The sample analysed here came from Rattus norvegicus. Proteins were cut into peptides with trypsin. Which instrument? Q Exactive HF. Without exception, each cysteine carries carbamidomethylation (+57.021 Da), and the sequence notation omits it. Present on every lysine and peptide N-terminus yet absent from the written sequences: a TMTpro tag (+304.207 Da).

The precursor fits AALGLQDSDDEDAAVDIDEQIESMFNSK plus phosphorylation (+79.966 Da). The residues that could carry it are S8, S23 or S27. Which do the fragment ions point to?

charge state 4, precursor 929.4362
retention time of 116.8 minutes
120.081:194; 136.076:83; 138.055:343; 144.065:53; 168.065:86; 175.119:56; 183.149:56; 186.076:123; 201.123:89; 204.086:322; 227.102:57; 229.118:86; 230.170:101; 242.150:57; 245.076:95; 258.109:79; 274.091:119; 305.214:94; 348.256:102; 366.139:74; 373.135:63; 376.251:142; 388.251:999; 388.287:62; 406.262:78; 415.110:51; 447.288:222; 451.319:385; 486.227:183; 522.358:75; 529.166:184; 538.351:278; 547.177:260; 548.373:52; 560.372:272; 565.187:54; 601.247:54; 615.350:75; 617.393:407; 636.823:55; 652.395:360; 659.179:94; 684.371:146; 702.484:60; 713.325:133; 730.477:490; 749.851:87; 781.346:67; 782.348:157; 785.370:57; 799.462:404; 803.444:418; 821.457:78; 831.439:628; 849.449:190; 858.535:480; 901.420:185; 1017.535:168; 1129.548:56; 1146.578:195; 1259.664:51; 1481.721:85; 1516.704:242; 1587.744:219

It is on S8, making the peptide AALGLQDS(+79.97)DDEDAAVDIDEQIESMFNSK. The evidence from y6 at 1017.535, y7 at 1146.578 and y8 at 1259.664 fits S8 and not S23. The modification must be on S8, not on S27, to fit y2 at 538.351, y3 at 652.395 and y4 at 799.462.

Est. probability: 99%
Peak annotations:
- 120.081: imm F
- 201.123: int(DI-CO)
- 229.118: int(DI)
- 242.150: int(LQ)
- 245.076: int(DE)
- 258.109: int(EQ)
- 305.214: intact tag
- 348.256: a1
- 373.135: int(DEQ)
- 376.251: b1
- 447.288: b2
- 451.319: y1
- 538.351: y2
- 560.372: b3
- 617.393: b4
- 652.395: y3
- 702.484: a5
- 730.477: b5
- 799.462: y4
- 858.535: b6
- 1017.535: y6
- 1129.548: y7-NH3
- 1146.578: y7
- 1259.664: y8
- 1516.704: b12-H3PO4
- 1587.744: b13-H3PO4